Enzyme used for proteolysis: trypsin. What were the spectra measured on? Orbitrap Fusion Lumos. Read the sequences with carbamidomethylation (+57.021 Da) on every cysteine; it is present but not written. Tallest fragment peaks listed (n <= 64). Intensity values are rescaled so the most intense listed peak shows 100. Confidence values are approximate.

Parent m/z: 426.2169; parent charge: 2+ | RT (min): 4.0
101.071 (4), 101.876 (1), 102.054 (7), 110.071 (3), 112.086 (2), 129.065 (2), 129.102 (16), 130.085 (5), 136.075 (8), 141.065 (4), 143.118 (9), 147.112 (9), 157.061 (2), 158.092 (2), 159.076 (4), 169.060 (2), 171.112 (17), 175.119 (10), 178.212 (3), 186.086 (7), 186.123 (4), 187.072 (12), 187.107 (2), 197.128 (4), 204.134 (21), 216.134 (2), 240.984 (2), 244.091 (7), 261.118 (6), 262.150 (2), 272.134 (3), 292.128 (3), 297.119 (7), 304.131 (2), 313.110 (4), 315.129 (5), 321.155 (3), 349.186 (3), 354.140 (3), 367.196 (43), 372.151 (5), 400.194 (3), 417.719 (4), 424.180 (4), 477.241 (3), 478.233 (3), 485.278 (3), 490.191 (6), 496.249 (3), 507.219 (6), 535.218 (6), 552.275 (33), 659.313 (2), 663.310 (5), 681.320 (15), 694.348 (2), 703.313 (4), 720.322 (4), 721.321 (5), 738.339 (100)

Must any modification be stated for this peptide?
None.

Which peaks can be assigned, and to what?
m/z 147.112: y1
m/z 204.134: y2
m/z 367.196: y3
m/z 552.275: y5
m/z 681.320: y6
m/z 738.339: y7
m/z 171.112: b2
m/z 129.102: y1-H2O
m/z 130.085: y1-NH3
m/z 186.123: y2-H2O
m/z 187.107: y2-NH3
m/z 349.186: y3-H2O
m/z 477.241: y4-H2O
m/z 478.233: y4-NH3
m/z 663.310: y6-H2O
m/z 720.322: y7-H2O
m/z 143.118: a2
m/z 158.092: int GQ-CO
m/z 159.076: int GE-CO
m/z 169.060: int GE-H2O
m/z 186.086: int GQ
m/z 187.072: int GE
m/z 244.091: int GEG
m/z 292.128: int QY
m/z 297.119: int EGQ-H2O
m/z 315.129: int EGQ
m/z 372.151: int GEGQ
m/z 101.071: Imm-Q
m/z 102.054: Imm-E
m/z 136.075: Imm-Y

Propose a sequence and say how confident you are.
IGEGQYGK [secure]

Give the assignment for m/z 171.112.
That's b2 at m/z 171.112, in other words the first 2 residues (IG), charge 1+.

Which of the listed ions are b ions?
b2.

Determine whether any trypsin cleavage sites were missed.
None.

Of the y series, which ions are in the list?
y1, y2, y3, y5, y6 and y7.